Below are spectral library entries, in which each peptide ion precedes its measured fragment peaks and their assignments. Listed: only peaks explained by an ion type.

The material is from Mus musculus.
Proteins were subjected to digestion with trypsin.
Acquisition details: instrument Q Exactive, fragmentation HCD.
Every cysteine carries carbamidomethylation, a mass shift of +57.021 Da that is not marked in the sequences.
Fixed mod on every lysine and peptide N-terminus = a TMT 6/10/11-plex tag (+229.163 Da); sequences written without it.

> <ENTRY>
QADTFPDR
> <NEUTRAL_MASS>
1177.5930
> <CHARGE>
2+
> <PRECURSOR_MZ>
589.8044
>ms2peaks
112.087 5 [imm(R-NH3)]
120.081 20 [imm(F)]
157.109 5 [y1-H2O]
158.092 12 [y1-NH3]
175.119 100 [y1]
230.170 52 [whole tag]
273.120 5 [y2-NH3]
330.234 12 [a1]
358.228 22 [b1]
370.173 31 [y3-NH3]
387.199 11 [y3]
401.272 4 [a2]
429.267 11 [b2]
544.294 55 [b3]
581.296 3 [precursor-NH3 2+]
627.329 6 [b4-H2O]
635.315 41 [y5]
645.340 19 [b4]
764.414 10 [a5]
774.395 4 [b5-H2O]
792.409 8 [b5]
1004.481 9 [b7]
Assignment confidence: 0.95

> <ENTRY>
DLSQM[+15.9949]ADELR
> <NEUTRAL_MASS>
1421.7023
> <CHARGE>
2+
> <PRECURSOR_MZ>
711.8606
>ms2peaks
102.056 12 [imm(E)]
112.088 15 [imm(R-NH3)]
158.093 23 [y1-NH3]
175.119 100 [y1]
230.170 34 [whole tag]
271.177 5 [y2-NH3]
288.203 45 [y2]
345.197 37 [b1]
417.246 24 [y3]
430.286 3 [a2]
458.282 11 [b2]
545.315 19 [b3]
603.310 3 [y5]
645.377 5 [a4]
673.372 17 [b4]
679.858 47 [precursor-CH4SO 2+]
680.361 48 [precursor-CH4SO 2+ isotope]
686.350 5 [y6-CH4SO]
756.410 4 [b5-CH4SO]
827.445 4 [b6-CH4SO]
942.475 18 [b7-CH4SO]
1071.515 11 [b8-CH4SO]
Assignment confidence: 0.99

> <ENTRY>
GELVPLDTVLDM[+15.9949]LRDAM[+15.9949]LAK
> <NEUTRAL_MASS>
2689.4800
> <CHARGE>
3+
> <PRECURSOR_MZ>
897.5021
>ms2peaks
230.170 41 [whole tag]
259.197 3 [a1]
287.192 11 [b1]
326.171 13 [int. PLD]
376.276 23 [y1]
388.240 17 [a2]
416.235 63 [b2]
427.219 4 [int. PLDT]
447.313 18 [y2]
501.324 22 [a3]
526.288 2 [int. PLDTV]
529.319 88 [b3]
560.397 9 [y3]
600.392 22 [a4]
628.387 100 [b4]
643.434 9 [y4-CH4SO]
714.472 16 [y5-CH4SO]
725.442 2 [b5]
829.500 9 [y6-CH4SO]
838.524 3 [b6]
876.169 15 [precursor-CH4SO 3+]
876.502 36 [precursor-CH4SO 3+ isotope]
893.493 2 [y6]
953.551 18 [b7]
1026.602 4 [a8]
1036.585 3 [b8-H2O]
1054.595 3 [b8]
1153.670 3 [b9]
1266.752 2 [b10]
1381.777 8 [b11]
Assignment confidence: 0.99